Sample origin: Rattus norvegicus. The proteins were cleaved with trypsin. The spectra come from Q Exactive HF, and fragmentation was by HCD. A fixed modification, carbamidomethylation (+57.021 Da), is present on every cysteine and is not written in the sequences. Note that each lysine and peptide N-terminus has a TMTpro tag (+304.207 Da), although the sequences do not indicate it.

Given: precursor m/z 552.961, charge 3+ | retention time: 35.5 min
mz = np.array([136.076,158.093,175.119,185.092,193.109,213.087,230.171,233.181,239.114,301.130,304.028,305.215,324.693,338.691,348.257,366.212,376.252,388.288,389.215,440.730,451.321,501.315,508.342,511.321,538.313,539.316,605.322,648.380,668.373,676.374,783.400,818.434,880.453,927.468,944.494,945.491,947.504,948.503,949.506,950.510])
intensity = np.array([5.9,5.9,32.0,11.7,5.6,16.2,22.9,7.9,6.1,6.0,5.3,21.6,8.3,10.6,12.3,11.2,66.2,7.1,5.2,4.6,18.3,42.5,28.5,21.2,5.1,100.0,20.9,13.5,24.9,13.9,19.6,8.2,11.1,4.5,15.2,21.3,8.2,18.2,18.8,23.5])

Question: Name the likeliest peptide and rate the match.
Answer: AYHTPDCGK - 99%

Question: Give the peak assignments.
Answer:
* 451.321 = y1
* 508.342 = y2
* 668.373 = y3
* 783.400 = y4
* 880.453 = y5
* 440.730 = y5(2+)
* 376.252 = b1
* 539.316 = b2
* 676.374 = b3
* 338.691 = b3(2+)
* 389.215 = b4(2+)
* 348.257 = a1
* 511.321 = a2
* 648.380 = a3
* 185.092 = PD-28 internal
* 213.087 = PD internal
* 239.114 = HT internal
* 301.130 = YH internal
* 136.076 = immonium Y
* 305.215 = cleaved tag

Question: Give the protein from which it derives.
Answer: Betaine--homocysteine S-methyltransferase 1 (Bhmt, O09171), residues 250 to 258; it is shared, with other genes numbering 1.

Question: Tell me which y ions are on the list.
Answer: y1, y2, y3, y4 and y5.